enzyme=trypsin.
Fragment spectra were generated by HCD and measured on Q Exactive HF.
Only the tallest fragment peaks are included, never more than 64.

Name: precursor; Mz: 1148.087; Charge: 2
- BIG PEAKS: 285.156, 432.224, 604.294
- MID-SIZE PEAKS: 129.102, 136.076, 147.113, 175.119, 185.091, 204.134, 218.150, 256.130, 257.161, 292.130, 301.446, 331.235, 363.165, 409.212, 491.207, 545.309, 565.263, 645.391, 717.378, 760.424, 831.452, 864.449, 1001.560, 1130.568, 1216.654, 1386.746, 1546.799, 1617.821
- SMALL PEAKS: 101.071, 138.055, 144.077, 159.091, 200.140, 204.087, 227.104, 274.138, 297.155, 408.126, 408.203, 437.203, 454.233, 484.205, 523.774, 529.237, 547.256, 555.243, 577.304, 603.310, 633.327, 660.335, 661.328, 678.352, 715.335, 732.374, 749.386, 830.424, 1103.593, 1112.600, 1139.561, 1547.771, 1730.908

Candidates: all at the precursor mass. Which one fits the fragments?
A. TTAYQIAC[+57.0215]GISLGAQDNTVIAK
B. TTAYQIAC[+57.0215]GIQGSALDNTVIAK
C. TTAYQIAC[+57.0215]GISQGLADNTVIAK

Answer: C
b and y ions matched to peaks: 15 for A, 15 for B and 17 for C.

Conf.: very strong, 99%
Ion assignments:
101.07	imm. Q
129.10	y(1)-H2O
136.08	imm. Y
147.11	y(1)
185.09	b(2)-H2O
200.14	y(2)-H2O
218.15	y(2)
256.13	b(3)-H2O
274.14	b(3)
331.24	y(3)
363.17	internal-AYQ
437.20	b(4)
547.26	b(5)-H2O
565.26	b(5)
645.39	y(6)
660.34	b(6)-H2O
661.33	b(6)-NH3
678.35	b(6)
749.39	b(7)
760.42	y(7)
831.45	y(8)
1001.56	y(10)
1112.60	y(11)-NH3
1139.56	p-NH3^2
1216.65	y(12)
1386.75	y(14)
1546.80	y(15)
1617.82	y(16)
1730.91	y(17)